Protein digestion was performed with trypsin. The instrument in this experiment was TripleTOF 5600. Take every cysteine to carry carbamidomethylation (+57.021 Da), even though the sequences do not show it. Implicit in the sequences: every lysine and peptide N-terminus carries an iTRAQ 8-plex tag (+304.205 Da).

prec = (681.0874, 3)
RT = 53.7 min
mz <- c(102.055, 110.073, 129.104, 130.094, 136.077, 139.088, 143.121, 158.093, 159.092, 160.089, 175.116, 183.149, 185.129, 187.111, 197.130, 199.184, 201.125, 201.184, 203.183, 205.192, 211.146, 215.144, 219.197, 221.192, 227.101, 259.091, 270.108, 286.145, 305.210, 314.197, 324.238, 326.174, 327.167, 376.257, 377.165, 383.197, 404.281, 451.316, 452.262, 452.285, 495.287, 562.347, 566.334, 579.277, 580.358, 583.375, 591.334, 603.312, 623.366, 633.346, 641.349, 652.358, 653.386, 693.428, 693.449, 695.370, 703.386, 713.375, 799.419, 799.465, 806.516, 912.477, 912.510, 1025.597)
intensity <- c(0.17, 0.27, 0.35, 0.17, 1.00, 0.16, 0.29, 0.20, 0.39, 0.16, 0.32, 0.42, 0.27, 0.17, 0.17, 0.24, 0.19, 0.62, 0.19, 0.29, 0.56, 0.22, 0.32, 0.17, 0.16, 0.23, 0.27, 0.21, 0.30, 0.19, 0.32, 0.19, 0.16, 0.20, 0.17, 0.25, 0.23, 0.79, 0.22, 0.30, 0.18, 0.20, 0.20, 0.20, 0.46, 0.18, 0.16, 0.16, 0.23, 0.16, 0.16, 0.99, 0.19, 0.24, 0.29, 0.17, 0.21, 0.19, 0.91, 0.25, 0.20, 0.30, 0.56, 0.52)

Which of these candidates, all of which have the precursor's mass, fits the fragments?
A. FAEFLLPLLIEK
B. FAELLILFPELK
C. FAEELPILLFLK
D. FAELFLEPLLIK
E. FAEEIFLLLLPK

Candidate A: FAEFLLPLLIEK. b and y ions that find a matching peak: 9 for A, 4 for B, 3 for C, 5 for D and 3 for E.

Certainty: firm
Assigned peaks: 102.055 is E immonium, 305.210 is intact tag, 451.316 is y1+, 452.285 is b1+, 562.347 is y2-H2O+, 580.358 is y2+, 652.358 is b3+, 693.449 is y3+, 799.419 is b4+, 806.516 is y4+, 912.510 is b5+, 1025.597 is b6+